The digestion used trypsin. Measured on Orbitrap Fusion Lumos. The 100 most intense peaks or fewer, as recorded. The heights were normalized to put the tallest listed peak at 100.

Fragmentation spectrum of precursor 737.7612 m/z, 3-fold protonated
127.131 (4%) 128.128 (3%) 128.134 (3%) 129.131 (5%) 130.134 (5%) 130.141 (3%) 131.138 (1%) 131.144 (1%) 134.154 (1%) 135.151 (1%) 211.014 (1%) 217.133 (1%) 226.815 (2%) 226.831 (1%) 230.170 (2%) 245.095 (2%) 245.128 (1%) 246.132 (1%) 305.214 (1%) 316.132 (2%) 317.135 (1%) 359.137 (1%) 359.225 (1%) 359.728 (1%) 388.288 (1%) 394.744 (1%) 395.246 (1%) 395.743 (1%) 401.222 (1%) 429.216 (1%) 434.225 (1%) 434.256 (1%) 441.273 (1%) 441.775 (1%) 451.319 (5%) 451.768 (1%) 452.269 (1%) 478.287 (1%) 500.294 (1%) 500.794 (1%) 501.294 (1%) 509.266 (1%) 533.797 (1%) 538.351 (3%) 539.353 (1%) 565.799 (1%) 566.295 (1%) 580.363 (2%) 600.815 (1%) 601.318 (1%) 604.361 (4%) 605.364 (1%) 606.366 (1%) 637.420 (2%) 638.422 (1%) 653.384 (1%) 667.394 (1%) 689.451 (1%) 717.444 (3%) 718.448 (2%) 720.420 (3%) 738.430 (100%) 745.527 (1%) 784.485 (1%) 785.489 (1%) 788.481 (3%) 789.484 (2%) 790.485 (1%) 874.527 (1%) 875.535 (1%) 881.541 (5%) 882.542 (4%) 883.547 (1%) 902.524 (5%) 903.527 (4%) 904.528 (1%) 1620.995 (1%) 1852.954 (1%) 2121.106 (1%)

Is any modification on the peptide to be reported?
Yes. Present: a TMTpro tag on the N-terminus, oxidation on M8 and a TMTpro tag on K15.

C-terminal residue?
Lysine (K)

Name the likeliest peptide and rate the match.
1. (tmtpro)-EVAIANPM(ox)ALPFVSK(tmtpro): 0.99

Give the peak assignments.
127.131 (reporter ion) | 128.128 (reporter ion) | 128.134 (reporter ion) | 129.131 (reporter ion) | 130.134 (reporter ion) | 130.141 (reporter ion) | 131.138 (reporter ion) | 131.144 (reporter ion) | 134.154 (reporter ion) | 135.151 (reporter ion) | 217.133 (internal-PF-CO) | 245.095 (internal-PM(ox)) | 245.128 (internal-PF) | 246.132 (internal-PF iso1) | 305.214 (cleaved tag) | 316.132 (internal-PM(ox)A) | 317.135 (internal-PM(ox)A iso1) | 359.137 (internal-NPM(ox)) | 429.216 (internal-PM(ox)AL) | 434.256 (b1) | 441.273 (y5^2) | 441.775 (y5^2 iso1) | 451.319 (y1) | 538.351 (y2) | 539.353 (y2 iso1) | 604.361 (b3) | 605.364 (b3 iso1) | 606.366 (b3 iso2) | 637.420 (y3) | 638.422 (y3 iso1) | 689.451 (a4) | 717.444 (b4) | 718.448 (b4 iso1) | 784.485 (y4) | 788.481 (b5) | 789.484 (b5 iso1) | 790.485 (b5 iso2) | 874.527 (a6) | 875.535 (a6 iso1) | 881.541 (y5) | 882.542 (y5 iso1) | 883.547 (y5 iso2) | 902.524 (b6) | 903.527 (b6 iso1) | 904.528 (b6 iso2)